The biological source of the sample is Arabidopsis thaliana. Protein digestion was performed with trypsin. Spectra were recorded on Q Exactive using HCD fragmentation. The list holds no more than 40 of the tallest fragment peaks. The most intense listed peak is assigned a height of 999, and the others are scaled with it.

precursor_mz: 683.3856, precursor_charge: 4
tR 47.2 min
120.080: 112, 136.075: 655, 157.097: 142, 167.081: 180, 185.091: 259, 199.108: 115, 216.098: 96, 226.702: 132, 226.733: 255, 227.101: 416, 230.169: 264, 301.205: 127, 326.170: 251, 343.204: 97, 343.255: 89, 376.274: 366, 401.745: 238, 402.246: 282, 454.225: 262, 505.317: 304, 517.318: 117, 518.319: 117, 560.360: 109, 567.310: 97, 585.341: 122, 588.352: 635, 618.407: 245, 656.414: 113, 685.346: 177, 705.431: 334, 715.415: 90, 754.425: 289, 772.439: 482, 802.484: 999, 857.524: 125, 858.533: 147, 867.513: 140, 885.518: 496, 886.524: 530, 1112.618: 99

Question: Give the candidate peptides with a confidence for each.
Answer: [TMT6plex]-LSSAPSLPEVQLSQYVPSLEK[TMT6plex] - 0.99

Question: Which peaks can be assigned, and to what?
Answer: 136.075 (immonium Y) | 157.097 (int. PS-CO) | 167.081 (int. PS-H2O) | 185.091 (int. PS) | 199.108 (int. PE-CO) | 216.098 (int. SQ) | 227.101 (int. PE) | 230.169 (cleaved tag) | 326.170 (int. PEV) | 343.255 (b1) | 376.274 (y1) | 401.745 (y5²⁺) | 454.225 (int. PEVQ) | 505.317 (y2) | 517.318 (b3) | 560.360 (a4) | 567.310 (int. PEVQL) | 588.352 (b4) | 618.407 (y3) | 705.431 (y4) | 754.425 (b6-H2O) | 772.439 (b6) | 802.484 (y5) | 857.524 (a7) | 867.513 (b7-H2O) | 885.518 (b7) | 886.524 (b7+i)